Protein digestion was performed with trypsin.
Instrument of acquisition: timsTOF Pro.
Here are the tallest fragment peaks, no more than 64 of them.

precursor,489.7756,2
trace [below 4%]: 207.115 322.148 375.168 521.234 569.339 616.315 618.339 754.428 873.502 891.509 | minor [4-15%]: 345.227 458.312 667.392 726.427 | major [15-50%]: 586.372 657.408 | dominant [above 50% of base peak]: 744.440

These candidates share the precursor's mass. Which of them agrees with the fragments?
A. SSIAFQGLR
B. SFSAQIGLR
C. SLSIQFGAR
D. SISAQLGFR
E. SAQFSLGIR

B, which is SFSAQIGLR. b and y ions with a match: 2 for A, 7 for B, 1 for C, 1 for D and 4 for E.

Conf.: very high, 99%
Peaks accounted for:
m/z 744.440: y7
m/z 657.408: y6
m/z 586.372: y5
m/z 458.312: y4
m/z 345.227: y3
m/z 726.427: y7-H2O
m/z 207.115: a2
m/z 873.502: y8-H2O
m/z 569.339: y5-NH3
m/z 375.168: b4-H2O
m/z 521.234: b5
m/z 891.509: y8
m/z 616.315: b6-H2O